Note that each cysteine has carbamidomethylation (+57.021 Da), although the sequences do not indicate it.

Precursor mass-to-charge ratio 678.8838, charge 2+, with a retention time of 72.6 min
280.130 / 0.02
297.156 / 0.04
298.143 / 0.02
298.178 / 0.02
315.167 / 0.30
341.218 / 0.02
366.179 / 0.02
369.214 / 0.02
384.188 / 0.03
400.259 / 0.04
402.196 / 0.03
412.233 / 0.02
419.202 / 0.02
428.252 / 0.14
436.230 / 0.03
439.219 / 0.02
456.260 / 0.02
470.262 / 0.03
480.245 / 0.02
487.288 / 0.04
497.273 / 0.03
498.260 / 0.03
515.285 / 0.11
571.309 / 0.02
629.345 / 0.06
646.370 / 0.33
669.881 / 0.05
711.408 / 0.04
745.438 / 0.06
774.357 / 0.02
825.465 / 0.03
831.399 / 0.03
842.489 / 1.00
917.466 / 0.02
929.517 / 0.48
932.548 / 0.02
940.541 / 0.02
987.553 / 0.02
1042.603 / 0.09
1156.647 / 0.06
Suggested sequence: SINLSPVPLFNR (very strong, 99%)
Molecular formula: C62H101N17O17; Precursor mass error: -2.3 ppm; Explained intensity: 89%; Observed mass: 1355.753 Da; Order not fixed by the main ion series: S1-I2, P8-L9, F10-R12
Peak labels: {"y7+": 842.489, "y8+": 929.517, "y5+": 646.370, "b3+": 315.167, "b4+": 428.252, "b5+": 515.285, "y9+": 1042.603, "y5-NH3+": 629.345, "y10+": 1156.647, "y6+": 745.438, "precursor-H2O++": 669.881, "b7+": 711.408, "b3-H2O+": 297.156, "a4+": 400.259, "a5+": 487.288, "b5-H2O+": 497.273, "b5-NH3+": 498.260, "y3+": 436.230, "y7-NH3+": 825.465, "b3-NH3+": 298.143, "y3-NH3+": 419.202, "y8-H2O++": 456.260, "internal-LSP": 298.178, "internal-INL": 341.218}

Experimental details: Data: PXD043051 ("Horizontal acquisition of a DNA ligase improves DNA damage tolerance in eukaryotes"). The biological source of the sample is Adineta vaga. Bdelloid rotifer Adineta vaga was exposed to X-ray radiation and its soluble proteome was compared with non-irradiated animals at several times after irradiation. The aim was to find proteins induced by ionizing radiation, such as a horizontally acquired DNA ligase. Recorded for this sample: material: whole animal soluble protein extract. Protease: trypsin. Spectrometer: timsTOF Pro.